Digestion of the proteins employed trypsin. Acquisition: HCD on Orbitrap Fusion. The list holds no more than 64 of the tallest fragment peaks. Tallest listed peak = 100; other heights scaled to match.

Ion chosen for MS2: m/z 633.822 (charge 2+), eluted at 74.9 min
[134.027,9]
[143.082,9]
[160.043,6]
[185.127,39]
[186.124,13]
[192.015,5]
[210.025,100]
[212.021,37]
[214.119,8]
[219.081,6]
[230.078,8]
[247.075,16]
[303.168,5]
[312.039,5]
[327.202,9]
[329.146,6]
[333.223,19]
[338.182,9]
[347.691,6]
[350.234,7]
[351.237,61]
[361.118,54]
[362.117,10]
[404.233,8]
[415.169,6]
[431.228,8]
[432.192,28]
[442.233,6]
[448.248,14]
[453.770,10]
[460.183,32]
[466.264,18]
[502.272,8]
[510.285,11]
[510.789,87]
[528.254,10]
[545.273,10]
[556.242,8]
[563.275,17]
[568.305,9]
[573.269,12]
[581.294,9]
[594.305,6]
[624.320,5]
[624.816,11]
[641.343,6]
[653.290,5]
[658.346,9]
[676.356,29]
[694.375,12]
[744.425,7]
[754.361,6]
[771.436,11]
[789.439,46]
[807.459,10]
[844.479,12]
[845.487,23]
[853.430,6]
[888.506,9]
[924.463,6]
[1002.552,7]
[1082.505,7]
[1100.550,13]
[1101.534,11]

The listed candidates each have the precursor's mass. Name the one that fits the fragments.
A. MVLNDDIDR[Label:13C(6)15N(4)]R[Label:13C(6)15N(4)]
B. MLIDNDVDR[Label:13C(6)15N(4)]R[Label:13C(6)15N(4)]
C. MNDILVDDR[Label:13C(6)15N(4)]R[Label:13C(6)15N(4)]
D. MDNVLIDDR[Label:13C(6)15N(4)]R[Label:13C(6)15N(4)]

(D)
b and y ions matched in the spectrum: 8 for A, 5 for B, 8 for C and 15 for D.

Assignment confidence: 99%
Annotation:
185.13 y1+
186.12 int(NV-CO)
214.12 int(NV)
219.08 a2+
230.08 int(DN)
247.08 b2+
327.20 int(NVL)
329.15 int(DNV)
347.69 y5++
351.24 y2+
361.12 b3+
404.23 y6++
432.19 a4+
442.23 int(DNVL)
448.25 y3-H2O+
453.77 y7++
460.18 b4+
466.26 y3+
502.27 y8-NH3++
510.79 y8++
545.27 a5+
556.24 b5-NH3+
563.28 y4-H2O+
568.31 y9++
573.27 b5+
581.29 y4+
624.82 parent-H2O++
694.38 y5+
807.46 y6+
1002.55 y8-H2O+